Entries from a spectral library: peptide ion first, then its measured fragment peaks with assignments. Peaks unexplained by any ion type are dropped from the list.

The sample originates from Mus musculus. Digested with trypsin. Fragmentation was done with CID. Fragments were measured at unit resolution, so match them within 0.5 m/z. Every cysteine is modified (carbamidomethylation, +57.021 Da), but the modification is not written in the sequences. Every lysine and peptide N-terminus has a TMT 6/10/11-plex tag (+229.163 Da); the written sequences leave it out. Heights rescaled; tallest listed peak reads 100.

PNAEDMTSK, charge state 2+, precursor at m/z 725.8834
376.17  8% (y_1); 441.12  8% (b_2); 463.20  12% (y_2); 484.23  6% (a_3); 512.21  8% (b_3); 564.14  11% (y_3); 641.09  21% (b_4); 695.11  100% (y_4); 696.16  10% (y_4 isotope); 717.05  81% (p-H2O++)
756.15  100% (b_5); 757.22  11% (b_5 isotope); 810.17  22% (y_5); 887.18  9% (b_6); 939.30  13% (y_6); 988.11  10% (b_7); 1010.27  11% (y_7)
Reliability: very strong, 99%